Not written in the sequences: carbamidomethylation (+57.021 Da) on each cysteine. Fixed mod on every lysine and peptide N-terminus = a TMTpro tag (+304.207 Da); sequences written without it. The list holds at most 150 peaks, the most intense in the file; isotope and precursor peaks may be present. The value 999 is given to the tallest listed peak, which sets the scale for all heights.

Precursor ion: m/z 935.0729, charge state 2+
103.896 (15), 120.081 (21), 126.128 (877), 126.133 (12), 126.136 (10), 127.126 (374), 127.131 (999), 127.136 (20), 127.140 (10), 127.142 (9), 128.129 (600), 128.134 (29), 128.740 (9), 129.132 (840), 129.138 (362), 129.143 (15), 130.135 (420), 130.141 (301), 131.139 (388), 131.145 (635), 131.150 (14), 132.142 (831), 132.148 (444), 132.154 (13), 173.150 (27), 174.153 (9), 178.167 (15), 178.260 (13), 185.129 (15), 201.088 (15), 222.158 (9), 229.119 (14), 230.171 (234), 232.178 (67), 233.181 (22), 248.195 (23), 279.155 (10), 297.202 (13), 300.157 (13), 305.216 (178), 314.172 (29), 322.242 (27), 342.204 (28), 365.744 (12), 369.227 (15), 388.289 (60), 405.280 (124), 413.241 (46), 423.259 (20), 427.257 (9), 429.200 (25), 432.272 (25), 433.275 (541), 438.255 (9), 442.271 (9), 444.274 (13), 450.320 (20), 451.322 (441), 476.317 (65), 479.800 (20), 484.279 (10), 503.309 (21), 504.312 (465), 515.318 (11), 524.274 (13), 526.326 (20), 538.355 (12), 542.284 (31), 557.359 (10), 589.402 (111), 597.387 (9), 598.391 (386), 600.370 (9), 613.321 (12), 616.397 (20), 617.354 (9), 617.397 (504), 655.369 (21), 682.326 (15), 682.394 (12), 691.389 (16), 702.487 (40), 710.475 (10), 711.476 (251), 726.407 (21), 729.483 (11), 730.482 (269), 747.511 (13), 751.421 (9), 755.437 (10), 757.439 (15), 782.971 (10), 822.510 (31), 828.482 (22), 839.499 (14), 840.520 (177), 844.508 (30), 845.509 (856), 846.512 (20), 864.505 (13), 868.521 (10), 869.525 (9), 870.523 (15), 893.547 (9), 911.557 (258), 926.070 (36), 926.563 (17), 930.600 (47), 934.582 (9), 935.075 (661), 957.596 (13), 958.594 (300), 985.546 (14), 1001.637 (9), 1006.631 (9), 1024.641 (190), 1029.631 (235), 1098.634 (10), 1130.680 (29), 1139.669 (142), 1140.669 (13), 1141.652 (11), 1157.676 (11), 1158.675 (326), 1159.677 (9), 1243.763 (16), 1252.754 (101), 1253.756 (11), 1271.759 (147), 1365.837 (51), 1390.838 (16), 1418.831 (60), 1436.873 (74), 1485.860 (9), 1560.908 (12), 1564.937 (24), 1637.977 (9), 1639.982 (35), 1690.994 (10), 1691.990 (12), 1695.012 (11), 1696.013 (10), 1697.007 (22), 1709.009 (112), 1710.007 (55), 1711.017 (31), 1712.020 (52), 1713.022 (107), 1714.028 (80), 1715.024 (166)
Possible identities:
#1 QALLDIAELFK - 99%
Modified residues: only the fixed ones | Intensity explained: 88% | Cleavages seen: 10 of 10 | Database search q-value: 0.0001 | Protein match: Carnitine O-palmitoyltransferase 1, muscle isoform (Cpt1b, Q924X2) | Taxon: Mus musculus | Measured neutral mass: 1868.131 Da
Explained peaks:
mz,ion
127.131,reporter
126.128,reporter
845.509,b5
129.132,reporter
132.142,reporter
935.075,precursor(2+)
131.145,reporter
128.129,reporter
433.275,b1
617.397,b3
504.312,b2
132.148,reporter
451.322,y1
130.135,reporter
131.139,reporter
598.391,y2
127.126,reporter
129.138,reporter
1158.675,b8
130.141,reporter
958.594,b6
730.482,b4
911.557,y5
711.476,y3
1029.631,b7
1024.641,y6
305.216,whole tag
840.520,y4
1271.759,b9
1139.669,y7
405.280,a1
589.402,a3
1252.754,y8
1436.873,y10
476.317,a2
1418.831,b10
1365.837,y9
930.600,a6
413.241,int(ALLD)
702.487,a4
926.070,precursor-H2O(2+)
822.510,y4-H2O
128.134,reporter
1130.680,a8
314.172,int(IAE)
342.204,int(LLD)
429.200,int(DIAE)
828.482,b5-NH3
120.081,imm(F)
846.512,b5 isotope
127.136,reporter
1390.838,a10
1243.763,a9
185.129,int(AL)
129.143,reporter
201.088,int(AE)
131.150,reporter
229.119,int(LD)
300.157,int(DIA)
132.154,reporter
1140.669,y7 isotope
126.133,reporter
1253.756,y8 isotope
1141.652,b8-NH3
127.140,reporter
126.136,reporter
1159.677,b8 isotope
1006.631,y6-H2O
1001.637,a7
893.547,y5-H2O
427.257,int(IAEL)
600.370,b3-NH3

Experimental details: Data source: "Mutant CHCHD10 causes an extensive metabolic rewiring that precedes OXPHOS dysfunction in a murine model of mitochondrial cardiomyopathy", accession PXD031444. Origin (species): Mus musculus. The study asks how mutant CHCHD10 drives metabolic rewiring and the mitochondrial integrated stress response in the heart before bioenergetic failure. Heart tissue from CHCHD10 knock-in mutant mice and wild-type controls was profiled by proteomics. Recorded for this sample: material: heart. Protease for the digest: trypsin. Spectra were recorded on Orbitrap Fusion Lumos using HCD fragmentation.